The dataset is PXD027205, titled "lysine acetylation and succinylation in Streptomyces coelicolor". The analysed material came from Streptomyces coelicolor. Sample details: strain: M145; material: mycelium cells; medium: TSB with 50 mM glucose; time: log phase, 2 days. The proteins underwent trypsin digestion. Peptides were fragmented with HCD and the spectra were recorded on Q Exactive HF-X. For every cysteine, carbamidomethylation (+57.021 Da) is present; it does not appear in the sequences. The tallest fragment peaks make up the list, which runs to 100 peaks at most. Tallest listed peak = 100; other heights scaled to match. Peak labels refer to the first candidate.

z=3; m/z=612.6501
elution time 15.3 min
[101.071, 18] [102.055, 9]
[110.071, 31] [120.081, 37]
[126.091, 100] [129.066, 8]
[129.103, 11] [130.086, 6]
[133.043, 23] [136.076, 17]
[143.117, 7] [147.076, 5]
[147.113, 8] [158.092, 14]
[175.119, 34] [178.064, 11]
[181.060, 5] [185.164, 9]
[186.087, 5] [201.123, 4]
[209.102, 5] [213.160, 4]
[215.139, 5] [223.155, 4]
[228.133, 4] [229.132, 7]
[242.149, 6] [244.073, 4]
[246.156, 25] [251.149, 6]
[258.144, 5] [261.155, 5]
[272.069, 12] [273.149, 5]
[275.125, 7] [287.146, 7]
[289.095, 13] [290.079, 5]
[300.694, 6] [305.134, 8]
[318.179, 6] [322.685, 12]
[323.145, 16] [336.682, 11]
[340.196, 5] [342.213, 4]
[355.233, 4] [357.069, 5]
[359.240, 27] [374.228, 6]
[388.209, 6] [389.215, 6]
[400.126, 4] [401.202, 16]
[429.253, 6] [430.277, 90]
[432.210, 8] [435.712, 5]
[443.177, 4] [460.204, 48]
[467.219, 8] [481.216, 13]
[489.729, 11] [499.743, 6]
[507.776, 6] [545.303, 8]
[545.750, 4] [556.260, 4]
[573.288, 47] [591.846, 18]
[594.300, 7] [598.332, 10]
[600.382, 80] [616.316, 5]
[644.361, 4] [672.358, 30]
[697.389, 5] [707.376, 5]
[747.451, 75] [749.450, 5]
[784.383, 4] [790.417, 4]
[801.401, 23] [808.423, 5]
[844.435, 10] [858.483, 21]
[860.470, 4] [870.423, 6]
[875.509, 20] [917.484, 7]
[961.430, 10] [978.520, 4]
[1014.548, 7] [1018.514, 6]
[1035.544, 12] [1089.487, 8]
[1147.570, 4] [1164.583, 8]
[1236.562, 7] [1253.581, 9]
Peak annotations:
- 126.091: immonium K(ac)-NH3
- 430.277: y4
- 600.382: y5
- 747.451: y6
- 460.204: b4
- 573.288: b5
- 120.081: immonium F
- 175.119: y1
- 110.071: immonium H
- 672.358: b6
- 359.240: y3
- 246.156: y2
- 133.043: immonium C(cam)
- 801.401: b7
- 858.483: y7-NH3
- 875.509: y7
- 101.071: immonium Q
- 323.145: b3
- 401.202: b7^2
- 158.092: a2
- 481.216: b8^2
- 289.095: internal CQ
- 1035.544: y8
- 272.069: internal EC-H2O
- 336.682: b6^2
- 961.430: b8
- 185.164: internal IV-CO
- 102.055: immonium E
- 305.134: b3-H2O
- 1089.487: b9
- 432.210: a4
- 1164.583: y9
- 229.132: y2-NH3
- 1236.562: b10
- 287.146: b5^2
- 275.125: internal HH
- 143.117: immonium K(ac)
- 389.215: internal FK[Acetyl]A
- 242.149: internal K[Acetyl]A
- 318.179: internal FK[Acetyl]
- 374.228: y6^2
- 251.149: internal HI
- 1018.514: y8-NH3
- 388.209: internal HHI
- 300.694: y5^2
- 209.102: internal AH
- 186.087: b2
- 290.079: internal EC
- 443.177: b4-NH3
- 223.155: internal HI-CO
- 342.213: y3-NH3
- 644.361: a6
- 556.260: b5-NH3
- 355.233: internal K[Acetyl]AL
- 213.160: internal IV
Putative IDs:
#1 NAHHIVECQFK[Acetyl]ALAR, very high, 99%
Formula: C80H126N26O22S; Calculated monoisotopic mass: 1834.9261 Da; Precursor mass error: +1.3 ppm; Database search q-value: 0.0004; Protein match: Imidazoleglycerol-phosphate dehydratase (hisB, P16247); Location: 160-174; Organism: Streptomyces coelicolor; Measured neutral mass: 1834.928 Da